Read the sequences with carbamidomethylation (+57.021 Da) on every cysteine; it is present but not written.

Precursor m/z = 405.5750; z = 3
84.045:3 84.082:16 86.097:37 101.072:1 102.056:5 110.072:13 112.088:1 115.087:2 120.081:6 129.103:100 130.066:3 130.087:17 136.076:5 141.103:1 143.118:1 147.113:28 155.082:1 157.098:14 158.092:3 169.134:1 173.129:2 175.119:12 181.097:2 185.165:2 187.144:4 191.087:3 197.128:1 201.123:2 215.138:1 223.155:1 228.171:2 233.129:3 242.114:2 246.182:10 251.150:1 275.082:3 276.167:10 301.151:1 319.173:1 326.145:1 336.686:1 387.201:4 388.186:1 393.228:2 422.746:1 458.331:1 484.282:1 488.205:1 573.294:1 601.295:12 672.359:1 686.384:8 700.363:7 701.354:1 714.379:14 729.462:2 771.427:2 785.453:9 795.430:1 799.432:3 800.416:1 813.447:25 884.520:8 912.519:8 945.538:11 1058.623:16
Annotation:
a2	129.103
L/I immonium	86.097
y1	147.113
y1-NH3	130.087
y9	1058.623
K-NH3 immonium	84.082
b2	157.098
y8	945.538
y2	246.182
LT-CO internal	187.144
y6	729.462
y2-H2O	228.171
y3++	173.129
LT-H2O internal	197.128
R-NH3 immonium	112.088
LT internal	215.138
y4	458.331
y7++	422.746
Putative peptide: GVLTDRDIVVK
Confidence: almost certain
Theoretical neutral mass: 1213.7030 Da
Explained intensity: 57%
Bond coverage: 8 of 10
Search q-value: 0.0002
From protein: Hypoxic response protein 1 (hrp1, A0ABY3YTF8)
Precursor neutral mass: 1213.703 Da

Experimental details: Species: Streptomyces rimosus subsp. rimosus. Conditions of this sample: material: cells. The protease used was trypsin. Acquisition was done on Q Exactive HF. Processing: isotope clusters collapsed and converted to charge 1; other peaks left as measured.